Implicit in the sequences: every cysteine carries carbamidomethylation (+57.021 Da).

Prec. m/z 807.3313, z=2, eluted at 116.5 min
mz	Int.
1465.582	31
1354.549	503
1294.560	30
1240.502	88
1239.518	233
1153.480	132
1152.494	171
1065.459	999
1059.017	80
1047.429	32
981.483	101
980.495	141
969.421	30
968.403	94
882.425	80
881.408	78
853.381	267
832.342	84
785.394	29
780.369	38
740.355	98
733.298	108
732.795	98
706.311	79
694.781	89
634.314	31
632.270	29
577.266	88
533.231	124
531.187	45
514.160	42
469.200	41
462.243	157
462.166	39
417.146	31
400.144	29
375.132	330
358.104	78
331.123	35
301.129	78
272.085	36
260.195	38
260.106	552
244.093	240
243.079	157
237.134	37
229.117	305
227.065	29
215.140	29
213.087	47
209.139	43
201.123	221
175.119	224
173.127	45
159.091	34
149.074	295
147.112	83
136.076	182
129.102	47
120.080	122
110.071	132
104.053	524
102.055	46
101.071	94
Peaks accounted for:
- y1 +R, 175.119
- y3 +TW, 462.243
- y4 +D, 577.266
- y5 +E, 706.311
- y6 +F, 853.381
- y7 +D, 968.403
- y8 +P, 1065.459
- y8^2, 533.231
- y9 +S, 1152.494
- y10 +S, 1239.518
- y11 +D, 1354.549
- b2 +MQ, 260.106
- b3 +D, 375.132
- b4 +S, 462.166
- y12-17, 1465.582
- y12-18^2, 732.795
- y12-17^2, 733.298
- b2-17, 243.079
- b3-17, 358.104
- b5-18, 531.187
- internal-PD, 213.087
- internal-QD, 244.093
- internal-QDS, 331.123
- Q immonium, 101.071
- E immonium, 102.055
- M immonium, 104.053
- F immonium, 120.080
- W immonium, 159.091
Proposed peptide: MQDSSPDFEDTWR
Match confidence: 0.99
Modifications: none; Precursor mass error: +1.0 ppm; Matched intensity: 65%; Species: Homo sapiens

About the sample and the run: Species of origin: Homo sapiens. The sample: material: colorectal tissue, microdissected cells (FFPE); clinical group: cancer. Fragmented using HCD.